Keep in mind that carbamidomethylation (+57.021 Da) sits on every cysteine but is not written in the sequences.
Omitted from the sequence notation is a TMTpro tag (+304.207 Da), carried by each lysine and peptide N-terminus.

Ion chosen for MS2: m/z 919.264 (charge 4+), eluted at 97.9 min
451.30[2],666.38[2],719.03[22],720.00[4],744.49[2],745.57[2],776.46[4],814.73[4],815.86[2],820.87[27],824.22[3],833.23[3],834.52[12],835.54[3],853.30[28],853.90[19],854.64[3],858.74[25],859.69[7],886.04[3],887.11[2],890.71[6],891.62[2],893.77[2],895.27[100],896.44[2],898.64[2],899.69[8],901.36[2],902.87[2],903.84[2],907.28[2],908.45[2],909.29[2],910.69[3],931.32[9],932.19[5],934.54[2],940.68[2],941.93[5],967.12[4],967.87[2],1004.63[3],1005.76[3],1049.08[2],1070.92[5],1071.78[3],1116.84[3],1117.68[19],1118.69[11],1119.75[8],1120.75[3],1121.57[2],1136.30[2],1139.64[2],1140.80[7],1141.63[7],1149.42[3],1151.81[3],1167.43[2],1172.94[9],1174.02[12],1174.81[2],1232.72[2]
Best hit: QSQQPMKPIS[Phospho]PVKDPVSPASQK
Conf.: fairly confident
Close rivals: none
Modified residues: phosphorylation on S10
Calculated mass: 3673.0420 Da
Intensity explained: 61%
Protein's organism: Homo sapiens
Fragment ions: 451.30 (y1); 719.03 (b7^2); 776.46 (b4); 820.87 (b14-98^3); 834.52 (y5); 835.54 (y5 13C); 853.30 (b14^3 or b15-98^3); 858.74 (b10-98^2); 895.27 (precursor-98^4); 907.28 (b11-98^2); 931.32 (y12^2); 1004.63 (b6); 1117.68 (y8); 1118.69 (y8 13C); 1172.94 (b13-98^2)

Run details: This one is from Homo sapiens. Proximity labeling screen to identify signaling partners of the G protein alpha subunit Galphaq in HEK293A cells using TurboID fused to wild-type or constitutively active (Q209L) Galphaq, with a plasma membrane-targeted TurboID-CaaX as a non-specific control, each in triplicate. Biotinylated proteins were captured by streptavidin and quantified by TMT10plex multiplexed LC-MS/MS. Sample details: strain: HEK293A; material: cells; extract: streptavidin pulldown of biotinylated proteins; multiplexed conditions: Galphaq(Q209L)-TurboID, Galphaq(wild type)-TurboID, TurboID-CaaX control. The proteins were cleaved with trypsin. For these measurements the instrument was Orbitrap Fusion and fragmentation was done by CID. The fragment scans are low resolution (about ±0.5 m/z).